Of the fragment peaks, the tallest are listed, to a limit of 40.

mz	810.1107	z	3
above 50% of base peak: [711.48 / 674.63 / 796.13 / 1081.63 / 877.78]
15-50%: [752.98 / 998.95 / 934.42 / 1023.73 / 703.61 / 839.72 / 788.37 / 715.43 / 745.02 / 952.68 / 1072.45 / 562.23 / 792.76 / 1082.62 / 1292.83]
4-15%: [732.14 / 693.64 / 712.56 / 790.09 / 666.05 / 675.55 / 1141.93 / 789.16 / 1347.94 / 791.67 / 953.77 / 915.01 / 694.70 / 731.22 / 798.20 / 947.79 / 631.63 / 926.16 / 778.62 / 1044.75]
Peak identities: 711.48 -> y6, 839.72 -> y7 +K, 952.68 -> y8 +I, 1023.73 -> y9 +A, 1347.94 -> y12 +PNL, 674.63 -> y12++, 732.14 -> y13++ +D, 796.13 -> y14++ +K, 877.78 -> y15++ +Y, 934.42 -> y16++ +L, 998.95 -> y17++ +E, 1072.45 -> y18++ +F, 715.43 -> y18+++, 752.98 -> y19+++ +L, 562.23 -> b4, 1081.63 -> b8, 1292.83 -> b10 +PN, 703.61 -> b11++ +L, 1141.93 -> b19++, 947.79 -> b16-H2O++, 712.56 -> y6 13C, 953.77 -> y8 13C, 1082.62 -> b8 13C
Interpretation: (carb)-ELFELYKDPNLAIKPPQLEK, highly likely
Modified residues: carbamylation on the N-terminus
Molecular formula: C113H178N26O33
Theoretical neutral mass: 2427.3050 Da
Precursor mass error: +2.2 ppm
Intensity explained: 77%
Bonds covered: 14 of 19
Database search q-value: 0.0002
Taxon: Bacillus subtilis
Precursor neutral mass: 2427.310 Da

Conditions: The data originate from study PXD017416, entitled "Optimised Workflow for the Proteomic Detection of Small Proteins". The biological source of the sample is Bacillus subtilis subsp. subtilis str. 168. Recorded for this sample: strain: 168 trp+; material: cells; extract: Lys-C digest; method: LTQ Orbitrap Elite, CID. Fragmentation used: CID. Fragments were measured at unit resolution, so match them within 0.5 m/z.